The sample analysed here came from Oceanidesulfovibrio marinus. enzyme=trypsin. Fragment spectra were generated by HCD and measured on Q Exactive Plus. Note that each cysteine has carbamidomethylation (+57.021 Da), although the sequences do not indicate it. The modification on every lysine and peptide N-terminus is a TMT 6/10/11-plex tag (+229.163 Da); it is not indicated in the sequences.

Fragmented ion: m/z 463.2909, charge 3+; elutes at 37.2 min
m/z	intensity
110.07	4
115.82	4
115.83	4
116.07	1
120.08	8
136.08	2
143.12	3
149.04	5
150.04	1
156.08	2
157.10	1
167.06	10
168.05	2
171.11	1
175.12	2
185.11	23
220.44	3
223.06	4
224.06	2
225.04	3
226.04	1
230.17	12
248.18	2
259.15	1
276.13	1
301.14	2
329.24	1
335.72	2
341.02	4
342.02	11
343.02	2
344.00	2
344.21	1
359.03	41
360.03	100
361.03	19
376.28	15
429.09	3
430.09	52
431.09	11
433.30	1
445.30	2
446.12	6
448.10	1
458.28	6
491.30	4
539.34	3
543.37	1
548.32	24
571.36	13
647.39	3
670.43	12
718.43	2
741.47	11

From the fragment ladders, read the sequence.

The uncharged mass of the precursor at m/z 463.2909 (3+) is 1386.851 Da.

y series from the C-terminal end, starting value H2O + H+ (19.018):
y1 376.28: +357.26 = K(+229.16)
y2 491.30: +115.02 = D
y3 548.32: +57.02 = G
y4 647.39: +99.07 = V
y5 718.43: +71.04 = A
Going from the last y ion to the whole peptide (MH+): 669.43 = an unresolved gap

With a proton (1.007) as the starting point, the b ladder from the N-terminus reads:
b1 329.24: +328.23 = V with the terminal +229.16
b2 458.28: +129.04 = E
b3 571.36: +113.08 = L/I
b4 670.43: +99.07 = V
b5 741.47: +71.04 = A

We match the spectrum to VEIVAVGDK, calculated mass 1386.849 Da. Telling L from I takes more than these masses.

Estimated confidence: 0.99
Explained peaks: {"tag ion": 230.17, "b1+": 329.24, "y1+": 376.28, "b2+": 458.28, "y2+": 491.30, "a3+": 543.37, "y3+": 548.32, "b3+": 571.36, "y4+": 647.39, "b4+": 670.43, "y5+": 718.43, "b5+": 741.47}